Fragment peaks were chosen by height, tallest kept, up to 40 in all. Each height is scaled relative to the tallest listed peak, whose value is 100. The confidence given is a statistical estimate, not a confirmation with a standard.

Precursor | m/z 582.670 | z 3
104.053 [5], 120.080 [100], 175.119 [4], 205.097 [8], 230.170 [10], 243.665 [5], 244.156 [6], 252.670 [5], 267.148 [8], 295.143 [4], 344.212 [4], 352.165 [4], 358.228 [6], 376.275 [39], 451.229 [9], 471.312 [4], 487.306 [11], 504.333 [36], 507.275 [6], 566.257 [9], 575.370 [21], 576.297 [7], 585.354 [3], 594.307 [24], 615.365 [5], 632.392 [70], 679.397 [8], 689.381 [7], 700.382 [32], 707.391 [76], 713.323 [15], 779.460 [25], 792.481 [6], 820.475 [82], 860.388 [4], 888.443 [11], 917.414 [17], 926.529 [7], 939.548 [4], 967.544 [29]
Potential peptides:
- [TMT6plex]-NYSLLFFGAQK[TMT6plex]: very strong
Formula: C78[13C]8H130N16[15N]2O20
Calculated monoisotopic mass: 1744.9918 Da
Backbone bonds with an ion: 10 of 10
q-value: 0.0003
From protein: phosphoserine transaminase (CTHT_0028130, G0S7H2)
Protein positions: 235-245
Assignments:
immonium F: 120.080
FG internal: 205.097
cleaved tag: 230.170
y2-NH3 2+: 244.156
y2 2+: 252.670
FF-CO internal: 267.148
FF internal: 295.143
b1: 344.212
FFG internal: 352.165
y1: 376.275
y2-NH3: 487.306
y2: 504.333
b2: 507.275
y3: 575.370
b3-H2O: 576.297
b3: 594.307
y4-NH3: 615.365
y4: 632.392
a4: 679.397
b4-H2O: 689.381
b4: 707.391
y5: 779.460
a5: 792.481
b5: 820.475
y6: 926.529
a6: 939.548
b6: 967.544

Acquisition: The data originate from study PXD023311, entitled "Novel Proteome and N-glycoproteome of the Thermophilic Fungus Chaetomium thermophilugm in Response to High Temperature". Organism: Thermochaetoides thermophila. Conditions of this sample: strain: CGMCC 3.17990; material: mycelium; medium: CCM medium; time: 3 days growth; temperature: 30, 50 and 55 °C mixed in one TMT set; fraction: 17. Proteins were cut into peptides with trypsin. Fragmentation was carried out by HCD, with Q Exactive Plus as the instrument.